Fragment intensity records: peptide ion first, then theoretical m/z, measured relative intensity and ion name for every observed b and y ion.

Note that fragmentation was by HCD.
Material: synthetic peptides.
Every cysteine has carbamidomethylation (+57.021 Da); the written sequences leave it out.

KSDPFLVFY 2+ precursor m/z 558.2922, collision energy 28
787.435|100 = b(7)
329.150|65 = y(2)
182.081|39 = y(1)
934.503|33 = b(8)
688.366|32 = b(6)
688.370|32 = y(5)
575.282|6 = b(5)
331.161|4 = b(3)
394.221|4 = b(7) 2+
344.687|3 = b(6) 2+
428.214|2 = b(4)
428.218|2 = y(3)
467.755|1 = b(8) 2+
785.423|1 = y(6)

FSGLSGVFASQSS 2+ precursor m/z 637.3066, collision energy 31
193.082|100 = y(2)
648.335|45 = b(7)
292.129|43 = b(3)
235.108|35 = b(2)
408.173|21 = y(4)
795.404|21 = b(8)
626.278|20 = y(6)
106.050|18 = y(1)
405.213|17 = b(4)
321.140|17 = y(3)
549.267|14 = b(6)
866.441|12 = b(9)
492.245|11 = b(5)
479.210|8 = y(5)
953.473|3 = b(10)
1081.531|3 = b(11)

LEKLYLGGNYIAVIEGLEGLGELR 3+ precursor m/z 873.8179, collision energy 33
943.521|100 = y(9)
644.373|99 = y(6)
1072.563|68 = y(10)
773.415|56 = y(7)
474.267|51 = y(4)
1185.647|41 = y(11)
288.203|36 = y(2)
243.134|24 = b(2)
886.499|23 = y(8)
1355.753|20 = y(13)
175.119|19 = y(1)
587.351|18 = y(5)
1151.609|16 = b(10)
1284.716|15 = y(12)
647.376|15 = b(5)
576.308|15 = b(10) 2+
1335.731|13 = b(12)
417.246|13 = y(3)
760.460|13 = b(6)
1434.799|12 = b(13)
988.541|11 = b(18) 2+
988.546|11 = b(9)
484.313|10 = b(4)
668.369|9 = b(12) 2+
1264.694|6 = b(11)
371.229|6 = b(3)
632.850|5 = b(11) 2+
494.777|5 = b(9) 2+
717.903|5 = b(13) 2+
817.482|5 = b(7)
874.503|4 = b(8)
1468.837|3 = y(14)
1547.883|2 = b(14)
536.785|1 = y(10) 2+
867.477|1 = b(16) 2+
472.264|1 = y(9) 2+
593.327|1 = y(11) 2+

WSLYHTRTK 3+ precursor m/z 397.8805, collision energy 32
505.309|100 = y(4)
642.368|86 = y(5)
321.688|65 = y(5) 2+
805.432|57 = y(6)
403.219|50 = y(6) 2+
503.277|39 = y(8) 2+
147.113|28 = y(1)
404.262|14 = y(3)
248.160|13 = y(2)
459.761|10 = y(7) 2+
523.264|7 = b(8) 2+
274.119|4 = b(2)
344.166|2 = b(5) 2+

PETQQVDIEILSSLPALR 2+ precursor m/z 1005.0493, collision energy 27
1326.763|100 = y(12)
456.293|99 = y(4)
683.336|70 = b(6)
1098.652|68 = y(10)
743.441|61 = y(7)
856.525|58 = y(8)
584.267|54 = b(5)
798.363|39 = b(7)
969.609|37 = y(9)
1425.831|36 = y(13)
1211.736|31 = y(11)
456.209|31 = b(4)
656.409|23 = y(6)
227.103|22 = b(2)
175.119|21 = y(1)
328.150|21 = b(3)
1553.890|20 = y(14)
1040.490|20 = b(9)
1266.658|20 = b(11)
1153.573|18 = b(10)
911.447|17 = b(8)
569.377|11 = y(5)
1353.690|9 = b(12)